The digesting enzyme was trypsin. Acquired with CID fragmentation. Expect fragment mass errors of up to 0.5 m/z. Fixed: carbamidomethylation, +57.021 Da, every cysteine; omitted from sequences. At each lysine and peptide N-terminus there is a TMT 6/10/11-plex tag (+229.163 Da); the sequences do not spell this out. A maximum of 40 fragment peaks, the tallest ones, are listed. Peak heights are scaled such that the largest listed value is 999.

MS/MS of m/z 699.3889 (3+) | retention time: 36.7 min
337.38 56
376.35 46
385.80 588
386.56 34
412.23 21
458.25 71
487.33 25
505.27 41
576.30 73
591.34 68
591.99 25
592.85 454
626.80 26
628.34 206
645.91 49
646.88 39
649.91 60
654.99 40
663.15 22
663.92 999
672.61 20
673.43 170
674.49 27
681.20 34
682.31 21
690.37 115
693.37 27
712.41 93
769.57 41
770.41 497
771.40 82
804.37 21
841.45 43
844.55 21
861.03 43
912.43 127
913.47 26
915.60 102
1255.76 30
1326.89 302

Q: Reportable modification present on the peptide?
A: The answer is no.

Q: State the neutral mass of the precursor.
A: M = (m/z − 1.00728) × 3 = 2095.145 Da.

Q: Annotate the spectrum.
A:
y1 +K	376.35
y2 +E	505.27
y3 +A	576.30
y4 +P	673.43
y5 +P	770.41
y5++	385.80
y6 +A	841.45
y7 +A	912.43
y10++ +PGD	591.34
y11++ +A	626.80
b6	844.55
b7 +A	915.60
b7++	458.25
b10++ +PGD	592.85
b11 +A	1255.76
b11++	628.34
b12 +A	1326.89
b12++	663.92
b13++ +P	712.41
b16++ +PAE	861.03
y2-H2O	487.33
b12-H2O++	654.99
y4 M+1	674.49
y5 M+1	771.40
y7 M+1	913.47

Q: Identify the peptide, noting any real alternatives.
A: RQSATAAPGDAAPPAEK
Conf.: 0.99
Next best: none

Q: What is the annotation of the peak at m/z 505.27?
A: It is y2 at m/z 505.27: the last 2 residues (EK), charge 1+.